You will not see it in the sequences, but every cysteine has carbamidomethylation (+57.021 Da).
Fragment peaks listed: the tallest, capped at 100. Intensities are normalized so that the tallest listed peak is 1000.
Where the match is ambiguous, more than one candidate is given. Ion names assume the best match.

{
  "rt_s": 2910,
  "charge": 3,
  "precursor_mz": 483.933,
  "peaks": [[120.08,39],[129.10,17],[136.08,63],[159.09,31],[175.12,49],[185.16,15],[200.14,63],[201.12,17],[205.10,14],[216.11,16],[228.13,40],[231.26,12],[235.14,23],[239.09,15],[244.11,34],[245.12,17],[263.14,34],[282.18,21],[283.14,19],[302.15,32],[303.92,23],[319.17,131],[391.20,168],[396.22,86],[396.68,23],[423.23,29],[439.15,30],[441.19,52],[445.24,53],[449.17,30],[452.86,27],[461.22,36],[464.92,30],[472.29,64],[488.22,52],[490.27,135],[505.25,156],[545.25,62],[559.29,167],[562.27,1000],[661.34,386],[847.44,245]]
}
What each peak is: 175.12 [y1+], 319.17 [y3+], 505.25 [y4+], 562.27 [y5+], 661.34 [y6+], 847.44 [y8+], 228.13 [b2+], 391.20 [b3+], 490.27 [b4+], 245.12 [y2-NH3+], 302.15 [y3-NH3+], 488.22 [y4-NH3+], 545.25 [y5-NH3+], 200.14 [a2+], 201.12 [int(IS)], 216.11 [int(GW-CO)], 235.14 [int(YV-CO)], 244.11 [int(GW)], 263.14 [int(YV)], 136.08 [immonium Y], 159.09 [immonium W]
Interpretation: NLYVISVVGWGSR
Certainty: 99%
Runners-up: none found
Formula: C67H104N18O18 | Calculated monoisotopic mass: 1448.7776 Da | Source protein: 60S ribosomal protein L23 (PPAR00522_LOCUS13739, A0A7S0YIV3) | Position in protein: 36-48 | Measured neutral mass: 1448.777 Da

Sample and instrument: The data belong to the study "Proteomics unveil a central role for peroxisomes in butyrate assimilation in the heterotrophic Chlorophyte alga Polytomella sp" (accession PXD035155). Sample from Polytomella sp. SAG 198.80. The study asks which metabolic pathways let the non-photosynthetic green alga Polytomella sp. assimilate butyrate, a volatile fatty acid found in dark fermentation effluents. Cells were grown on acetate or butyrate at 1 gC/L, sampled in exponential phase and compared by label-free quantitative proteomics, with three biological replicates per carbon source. The sample: strain: SAG 198.80; material: cells; medium: HAP medium with acetate (1 gC/L); time: exponential growth phase. enzyme=trypsin. MS used: Q Exactive HF.